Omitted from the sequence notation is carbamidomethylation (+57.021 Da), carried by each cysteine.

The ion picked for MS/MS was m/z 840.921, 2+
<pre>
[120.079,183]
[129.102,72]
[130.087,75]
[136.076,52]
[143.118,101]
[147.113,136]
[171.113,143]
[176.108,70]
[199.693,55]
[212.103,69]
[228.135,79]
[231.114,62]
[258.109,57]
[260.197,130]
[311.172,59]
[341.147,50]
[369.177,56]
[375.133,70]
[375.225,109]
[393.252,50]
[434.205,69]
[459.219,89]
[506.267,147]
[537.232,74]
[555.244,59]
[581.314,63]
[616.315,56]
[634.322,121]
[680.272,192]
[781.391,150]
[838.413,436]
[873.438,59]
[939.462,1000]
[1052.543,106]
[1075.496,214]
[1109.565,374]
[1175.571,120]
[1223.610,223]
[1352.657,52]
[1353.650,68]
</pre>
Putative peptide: VAGTENGITGFQMDIK
P(correct): 0.99
Elemental formula: C72H117N19O25S; Theoretical neutral mass: 1679.8189 Da; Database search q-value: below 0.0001; Observed mass: 1679.827 Da; Residues whose order the peaks leave open: V1-A2
Explained peaks: imm. F 120.079; y1-H2O 129.102; y1-NH3 130.087; a2 143.118; y1 147.113; b2 171.113; b3 228.135; y2 260.197; b4-H2O 311.172; int. QMD 375.133; y3 375.225; int. TGFQ 434.205; y4 506.267; b6-NH3 555.244; y5-H2O 616.315; y5 634.322; y6 781.391; y7 838.413; y8 939.462; y9 1052.543; y10 1109.565; b12 1175.571; y11 1223.610; y12 1352.657; y12 isotope 1353.650

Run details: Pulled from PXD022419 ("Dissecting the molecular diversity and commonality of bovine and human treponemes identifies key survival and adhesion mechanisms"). Recorded for this sample: organism: Treponema phagedenis; material: cell pellet. Protein digestion was performed with trypsin. Mass spectrometer used: Q Exactive.